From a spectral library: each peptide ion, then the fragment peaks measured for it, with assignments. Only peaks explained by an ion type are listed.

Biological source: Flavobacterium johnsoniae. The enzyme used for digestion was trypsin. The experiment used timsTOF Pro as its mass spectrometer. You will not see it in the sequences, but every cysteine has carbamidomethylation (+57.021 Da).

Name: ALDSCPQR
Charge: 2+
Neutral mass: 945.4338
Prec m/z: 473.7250
m=300.158 h=5 b3 / m=383.204 h=12 y3-NH3 / m=387.186 h=5 b4 / m=400.229 h=33 y3 / m=547.210 h=2 b5 /
m=560.265 h=21 y4 / m=630.257 h=2 y5-NH3 / m=647.290 h=70 y5 / m=744.311 h=14 y6-H2O / m=762.319 h=100 y6 /
m=875.399 h=4 y7
Estimated probability: 0.99

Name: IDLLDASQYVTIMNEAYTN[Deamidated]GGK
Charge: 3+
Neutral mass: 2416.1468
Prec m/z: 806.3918
m=342.199 h=48 b3 / m=376.185 h=14 y4 / m=413.237 h=8 int LLDA / m=460.221 h=8 int TIMN / m=477.232 h=42 y5 /
m=570.314 h=42 b5 / m=623.332 h=12 b6-H2O / m=640.294 h=39 y6 / m=641.350 h=37 b6 / m=711.333 h=75 y7 /
m=728.382 h=9 b7 / m=838.430 h=29 b8-H2O / m=840.372 h=47 y8 / m=856.434 h=41 b8 / m=954.414 h=100 y9 /
m=1001.482 h=12 b9-H2O / m=1019.504 h=18 b9 / m=1068.435 h=12 y10-NH3 / m=1085.454 h=72 y10 / m=1118.572 h=9 b10 /
m=1201.611 h=41 b11-H2O / m=1299.584 h=46 y12 / m=1314.689 h=35 b12-H2O / m=2189.026 h=10 y20
Estimated probability: 0.95